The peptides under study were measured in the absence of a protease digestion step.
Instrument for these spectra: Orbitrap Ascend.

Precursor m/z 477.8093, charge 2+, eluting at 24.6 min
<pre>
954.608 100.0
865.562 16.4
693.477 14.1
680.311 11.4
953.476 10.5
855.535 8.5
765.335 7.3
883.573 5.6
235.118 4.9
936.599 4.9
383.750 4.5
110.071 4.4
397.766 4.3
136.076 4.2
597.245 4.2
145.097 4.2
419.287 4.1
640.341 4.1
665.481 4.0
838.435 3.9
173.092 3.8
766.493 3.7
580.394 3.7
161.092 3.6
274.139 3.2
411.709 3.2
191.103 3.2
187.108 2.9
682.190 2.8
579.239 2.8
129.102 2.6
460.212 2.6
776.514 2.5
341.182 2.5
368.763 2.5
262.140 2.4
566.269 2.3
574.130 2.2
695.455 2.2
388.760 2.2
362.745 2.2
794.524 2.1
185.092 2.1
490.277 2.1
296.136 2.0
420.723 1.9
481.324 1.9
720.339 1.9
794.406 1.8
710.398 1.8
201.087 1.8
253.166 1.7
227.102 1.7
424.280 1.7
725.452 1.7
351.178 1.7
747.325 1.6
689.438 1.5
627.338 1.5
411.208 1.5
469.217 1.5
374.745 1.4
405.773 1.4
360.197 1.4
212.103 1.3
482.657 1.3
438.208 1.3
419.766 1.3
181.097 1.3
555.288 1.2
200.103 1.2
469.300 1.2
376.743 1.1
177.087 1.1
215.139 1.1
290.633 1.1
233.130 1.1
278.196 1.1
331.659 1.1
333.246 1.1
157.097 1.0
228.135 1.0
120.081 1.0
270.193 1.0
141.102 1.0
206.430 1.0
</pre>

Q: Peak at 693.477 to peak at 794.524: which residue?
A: The gap amounts to 101.047; the matching residue is threonine (T) at residue mass 101.048.

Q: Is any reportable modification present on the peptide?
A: Nope.

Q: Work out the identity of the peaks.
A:
161.092	y2
262.140	y3
388.760	b7-H2O²⁺
397.766	b7²⁺
419.766	y8-NH3²⁺
424.280	b8-H2O²⁺
469.300	parent-NH3²⁺
481.324	b4
580.394	b5
665.481	a6
693.477	b6
776.514	b7-H2O
794.524	b7
855.535	y8
865.562	b8
954.608	parent

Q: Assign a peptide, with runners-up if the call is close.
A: VPRKVITAA [99%]

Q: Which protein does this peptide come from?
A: Low-density lipoprotein receptor-related protein 3 (LRP3, O75074), residues 493 to 501.

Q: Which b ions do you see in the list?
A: b4, b5, b6, b7 and b8.

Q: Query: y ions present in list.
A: y2, y3 and y8.